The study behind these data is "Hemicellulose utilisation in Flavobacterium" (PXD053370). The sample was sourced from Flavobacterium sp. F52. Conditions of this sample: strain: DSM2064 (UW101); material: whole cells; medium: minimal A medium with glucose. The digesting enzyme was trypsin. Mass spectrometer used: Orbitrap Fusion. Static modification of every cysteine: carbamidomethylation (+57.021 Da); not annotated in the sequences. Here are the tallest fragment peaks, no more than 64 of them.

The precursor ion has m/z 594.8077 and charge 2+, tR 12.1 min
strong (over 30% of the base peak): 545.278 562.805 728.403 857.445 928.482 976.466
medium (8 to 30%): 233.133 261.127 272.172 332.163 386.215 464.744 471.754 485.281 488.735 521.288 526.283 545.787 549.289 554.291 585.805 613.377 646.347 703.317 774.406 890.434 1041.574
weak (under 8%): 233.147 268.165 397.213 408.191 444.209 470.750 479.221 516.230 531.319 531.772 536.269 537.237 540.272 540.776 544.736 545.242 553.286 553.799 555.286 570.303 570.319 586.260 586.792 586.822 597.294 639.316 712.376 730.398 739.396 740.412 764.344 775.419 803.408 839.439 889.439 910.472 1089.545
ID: M[Oxidation]IAEDKVNPR
Chance of being right: 0.90
Modifications: oxidation on M1
Formula: C49H85N15O17S
Monoisotopic mass: 1187.5969 Da
Mass error: +3.4 ppm
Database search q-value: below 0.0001
Measured neutral mass: 1187.601 Da
Stretches of unproven order: P9-R10
Ion assignments: 233.13 [a2], 261.13 [b2], 268.17 [b3-CH4SO], 272.17 [y2], 332.16 [b3], 386.22 [y3], 444.21 [internal AEDK], 464.74 [y8^2+], 485.28 [y4], 521.29 [y9^2+], 562.81 [p-CH4SO^2+], 585.81 [p-H2O^2+], 613.38 [y5], 728.40 [y6], 739.40 [b7-CH4SO], 839.44 [y7-H2O], 857.45 [y7], 910.47 [y8-H2O], 928.48 [y8], 1041.57 [y9]